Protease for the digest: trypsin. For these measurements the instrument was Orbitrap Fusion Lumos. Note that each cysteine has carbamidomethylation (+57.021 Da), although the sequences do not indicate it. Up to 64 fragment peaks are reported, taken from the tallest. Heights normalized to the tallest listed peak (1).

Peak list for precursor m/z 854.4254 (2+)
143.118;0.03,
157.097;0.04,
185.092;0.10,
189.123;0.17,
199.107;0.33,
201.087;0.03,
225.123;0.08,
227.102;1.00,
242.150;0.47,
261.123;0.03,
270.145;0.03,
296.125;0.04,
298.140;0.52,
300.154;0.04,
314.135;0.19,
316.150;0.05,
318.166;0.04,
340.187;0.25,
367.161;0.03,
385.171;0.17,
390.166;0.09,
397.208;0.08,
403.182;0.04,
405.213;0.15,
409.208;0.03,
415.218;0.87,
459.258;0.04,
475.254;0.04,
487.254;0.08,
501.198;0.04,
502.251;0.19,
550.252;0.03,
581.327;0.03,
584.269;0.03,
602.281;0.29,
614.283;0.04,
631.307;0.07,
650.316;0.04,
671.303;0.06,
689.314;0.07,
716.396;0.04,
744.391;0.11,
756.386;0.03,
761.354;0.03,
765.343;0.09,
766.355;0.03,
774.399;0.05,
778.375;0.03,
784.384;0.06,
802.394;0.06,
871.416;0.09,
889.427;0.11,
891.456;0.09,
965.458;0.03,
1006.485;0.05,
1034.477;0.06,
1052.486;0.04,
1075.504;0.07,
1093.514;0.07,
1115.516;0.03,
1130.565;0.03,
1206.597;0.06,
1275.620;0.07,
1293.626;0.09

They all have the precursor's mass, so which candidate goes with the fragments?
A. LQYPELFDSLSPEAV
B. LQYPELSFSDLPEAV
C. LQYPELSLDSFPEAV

A

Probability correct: 99%
Identified fragments:
y2 189.123
b2-NH3 225.123
b2 242.150
int SPE-H2O 296.125
int PEA 298.140
y3-H2O 300.154
int SPE 314.135
int DSL 316.150
y3 318.166
int PEL 340.187
int SPEA 385.171
int YPE 390.166
y4-H2O 397.208
int DSLS 403.182
b3 405.213
y4 415.218
int PELF 487.254
y5 502.251
int PELFD 602.281
b5-NH3 614.283
b5 631.307
int PELFDS 689.314
a6 716.396
b6 744.391
b7 891.456
b8 1006.485
b9-H2O 1075.504
b9 1093.514
b10 1206.597
b11-H2O 1275.620
b11 1293.626